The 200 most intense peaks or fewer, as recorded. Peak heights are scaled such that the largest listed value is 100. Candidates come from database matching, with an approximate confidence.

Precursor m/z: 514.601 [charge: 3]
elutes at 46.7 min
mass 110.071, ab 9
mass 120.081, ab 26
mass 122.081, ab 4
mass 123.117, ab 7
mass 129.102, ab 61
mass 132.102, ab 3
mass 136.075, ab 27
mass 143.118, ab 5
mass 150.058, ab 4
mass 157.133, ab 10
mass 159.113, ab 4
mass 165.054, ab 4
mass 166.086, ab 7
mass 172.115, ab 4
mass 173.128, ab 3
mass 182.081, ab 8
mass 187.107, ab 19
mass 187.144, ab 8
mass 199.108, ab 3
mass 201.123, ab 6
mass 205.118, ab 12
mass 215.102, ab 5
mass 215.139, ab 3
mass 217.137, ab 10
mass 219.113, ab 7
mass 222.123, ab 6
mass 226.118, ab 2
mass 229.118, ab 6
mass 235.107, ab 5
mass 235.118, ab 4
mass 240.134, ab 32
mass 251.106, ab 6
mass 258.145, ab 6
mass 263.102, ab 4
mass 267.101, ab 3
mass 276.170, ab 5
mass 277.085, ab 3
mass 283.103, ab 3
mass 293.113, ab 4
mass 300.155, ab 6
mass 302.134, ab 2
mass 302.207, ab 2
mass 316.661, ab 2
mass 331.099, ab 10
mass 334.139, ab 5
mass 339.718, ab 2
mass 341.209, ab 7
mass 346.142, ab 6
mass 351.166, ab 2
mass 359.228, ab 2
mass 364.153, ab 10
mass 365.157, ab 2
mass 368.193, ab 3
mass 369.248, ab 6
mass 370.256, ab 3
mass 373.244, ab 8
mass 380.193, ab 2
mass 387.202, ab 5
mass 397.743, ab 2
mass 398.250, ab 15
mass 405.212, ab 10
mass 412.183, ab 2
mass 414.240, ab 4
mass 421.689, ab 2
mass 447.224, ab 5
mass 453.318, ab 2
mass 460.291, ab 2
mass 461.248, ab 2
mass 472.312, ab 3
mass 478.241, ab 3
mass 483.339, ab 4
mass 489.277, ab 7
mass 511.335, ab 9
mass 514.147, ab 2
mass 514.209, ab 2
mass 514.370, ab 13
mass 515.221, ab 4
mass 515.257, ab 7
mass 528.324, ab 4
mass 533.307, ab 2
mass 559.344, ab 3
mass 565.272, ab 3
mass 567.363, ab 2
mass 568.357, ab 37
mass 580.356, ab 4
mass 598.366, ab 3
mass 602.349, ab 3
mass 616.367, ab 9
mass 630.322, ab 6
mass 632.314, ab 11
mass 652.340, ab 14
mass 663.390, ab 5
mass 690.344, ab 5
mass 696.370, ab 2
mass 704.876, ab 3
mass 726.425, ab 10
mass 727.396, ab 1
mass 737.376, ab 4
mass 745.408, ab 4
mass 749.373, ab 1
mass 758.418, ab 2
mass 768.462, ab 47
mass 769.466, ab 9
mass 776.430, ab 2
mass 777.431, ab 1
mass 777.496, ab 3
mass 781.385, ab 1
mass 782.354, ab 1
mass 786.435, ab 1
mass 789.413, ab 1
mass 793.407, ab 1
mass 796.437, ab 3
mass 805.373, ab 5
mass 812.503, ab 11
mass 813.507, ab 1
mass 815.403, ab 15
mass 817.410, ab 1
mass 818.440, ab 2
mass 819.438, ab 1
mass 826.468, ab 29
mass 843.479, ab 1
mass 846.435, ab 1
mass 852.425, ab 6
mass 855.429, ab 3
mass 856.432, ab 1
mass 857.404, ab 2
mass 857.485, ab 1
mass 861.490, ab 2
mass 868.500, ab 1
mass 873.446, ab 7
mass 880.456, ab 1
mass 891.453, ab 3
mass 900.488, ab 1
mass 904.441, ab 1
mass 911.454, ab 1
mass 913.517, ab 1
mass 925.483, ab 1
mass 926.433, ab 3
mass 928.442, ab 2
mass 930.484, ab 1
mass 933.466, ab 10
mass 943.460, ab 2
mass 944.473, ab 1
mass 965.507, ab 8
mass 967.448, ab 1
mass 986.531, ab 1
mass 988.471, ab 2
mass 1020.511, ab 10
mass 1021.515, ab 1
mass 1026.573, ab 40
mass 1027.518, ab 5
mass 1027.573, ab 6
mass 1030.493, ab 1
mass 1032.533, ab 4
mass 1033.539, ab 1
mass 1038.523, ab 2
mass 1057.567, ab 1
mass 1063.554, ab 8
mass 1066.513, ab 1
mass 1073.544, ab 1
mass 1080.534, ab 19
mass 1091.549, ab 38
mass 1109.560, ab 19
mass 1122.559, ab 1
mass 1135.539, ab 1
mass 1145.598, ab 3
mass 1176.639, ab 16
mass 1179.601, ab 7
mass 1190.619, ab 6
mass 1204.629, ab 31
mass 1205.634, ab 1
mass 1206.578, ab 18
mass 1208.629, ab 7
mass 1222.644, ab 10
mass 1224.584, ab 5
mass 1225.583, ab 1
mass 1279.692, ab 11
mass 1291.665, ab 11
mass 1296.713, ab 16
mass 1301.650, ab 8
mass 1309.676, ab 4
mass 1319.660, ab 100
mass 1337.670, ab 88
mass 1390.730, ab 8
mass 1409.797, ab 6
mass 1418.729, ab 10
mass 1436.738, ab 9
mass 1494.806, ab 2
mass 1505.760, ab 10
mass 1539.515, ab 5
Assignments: b11-H2O at 1319.660 | b11 at 1337.670 | b9-H2O at 1091.549 | b2-H2O at 240.134 | b10-H2O at 1204.629 | imm. F at 120.081 | y2-H2O at 187.107 | b9 at 1109.560 | y2 at 205.118 | b10 at 1222.644 | b3 at 405.212 | b12-H2O at 1418.729 | b8-H2O at 1020.511 | b12 at 1436.738 | b7-H2O at 873.446 | b5-H2O at 630.322 | b2 at 258.145 | int(ALD) at 300.155 | int(DFA) at 334.139 | b3-H2O at 387.202 | int(DFAL) at 447.224 | a11 at 1309.676 | b7 at 891.453 | b4 at 533.307 | y3-H2O at 302.134 | b8 at 1038.523 | b6-H2O at 758.418 | b6 at 776.430 | b6 13C at 777.431 | b8-H2O 13C at 1021.515 | b10-H2O 13C at 1205.634
Sequences that fit:
- EKFKDKDFALDVS (near certain, 99%)
Elemental formula: C70H108N16O23 | Backbone bonds with an ion: 10 of 12 | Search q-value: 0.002 | Protein: Discoidin domain-containing receptor 2 (DDR2, Q16832) | Taxon: Homo sapiens | Order taken from the database: E1-K2, D5-K6

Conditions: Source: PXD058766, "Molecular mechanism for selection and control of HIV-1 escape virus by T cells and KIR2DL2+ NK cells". The study's record names Homo sapiens and Human immunodeficiency virus 1. The study examines how HLA-C*12:02-restricted CD8+ T cells select an HIV-1 Pol escape mutant (PolV472A) and how KIR2DL2+ NK cells recognise cells infected with it. HLA class I immunopeptidomes were profiled from CD4.221-C*12:02 cells infected with wild-type NL4-3 or the PolV472A mutant virus, each sample split into odd and even HPLC fraction pools. Experimental condition: strain: CD4.221-C*12:02; material: B lymphoblastoid cells; treatment: HIV-1 NL4-3 infection; genotype: virus wild type; time: 3 days post infection; extract: HLA class I peptides (W6/32 immunoprecipitation); fraction: odd fraction pool. Digestion enzyme: none used. Tandem mass spectra were obtained on Q Exactive HF.